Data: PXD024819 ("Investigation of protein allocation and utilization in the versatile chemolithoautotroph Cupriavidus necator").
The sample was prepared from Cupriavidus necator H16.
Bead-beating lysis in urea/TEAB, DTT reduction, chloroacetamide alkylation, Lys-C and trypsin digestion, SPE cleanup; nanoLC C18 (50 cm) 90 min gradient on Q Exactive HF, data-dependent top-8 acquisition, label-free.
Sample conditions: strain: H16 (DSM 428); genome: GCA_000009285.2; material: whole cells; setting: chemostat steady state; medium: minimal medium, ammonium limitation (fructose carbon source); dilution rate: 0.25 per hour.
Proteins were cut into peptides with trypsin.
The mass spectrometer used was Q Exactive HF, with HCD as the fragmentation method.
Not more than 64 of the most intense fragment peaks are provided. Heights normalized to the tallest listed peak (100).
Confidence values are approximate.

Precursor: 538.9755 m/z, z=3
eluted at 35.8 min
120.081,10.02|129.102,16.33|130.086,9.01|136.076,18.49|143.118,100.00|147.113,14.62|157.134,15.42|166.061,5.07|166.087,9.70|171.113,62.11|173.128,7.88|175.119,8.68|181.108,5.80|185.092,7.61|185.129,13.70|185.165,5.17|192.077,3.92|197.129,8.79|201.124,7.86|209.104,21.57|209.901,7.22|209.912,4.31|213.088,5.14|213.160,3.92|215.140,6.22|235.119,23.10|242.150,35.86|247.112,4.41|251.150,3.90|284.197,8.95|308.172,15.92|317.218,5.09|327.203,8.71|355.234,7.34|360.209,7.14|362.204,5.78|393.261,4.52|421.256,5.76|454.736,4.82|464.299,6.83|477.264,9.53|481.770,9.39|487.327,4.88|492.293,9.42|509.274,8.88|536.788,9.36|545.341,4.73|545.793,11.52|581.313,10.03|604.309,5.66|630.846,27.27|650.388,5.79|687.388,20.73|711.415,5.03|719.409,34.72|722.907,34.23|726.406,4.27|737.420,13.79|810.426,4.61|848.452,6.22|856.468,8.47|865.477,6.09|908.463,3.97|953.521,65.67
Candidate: GLALVAHPHPLFGGTK (0.99)
Mods: none; Formula: C76H119N21O18; Monoisotopic mass: 1613.9042 Da; Bonds covered: 11 of 15; Source protein: Alpha/beta hydrolase (H16_A0301, Q0KEW9); Taxon: Cupriavidus necator; Stretches of unproven order: G1-L2, P10-L11, G13-T15
Peak labels:
120.081 → immonium F
129.102 → y1-H2O
130.086 → y1-NH3
143.118 → a2
147.113 → y1
157.134 → int LA-CO
171.113 → b2
181.108 → int AH-CO
185.129 → int LA
185.165 → int LV-CO
209.104 → int AH
213.160 → int LV
235.119 → int HP
242.150 → b3
284.197 → int ALV
308.172 → int VAH
355.234 → b4
360.209 → y7++
362.204 → y4
421.256 → int LVAH
477.264 → y9++
509.274 → y5
536.788 → y10-H2O++
545.793 → y10++
581.313 → y11++
630.846 → y12++
687.388 → y13++
719.409 → y7
722.907 → y14++
856.468 → y8
953.521 → y9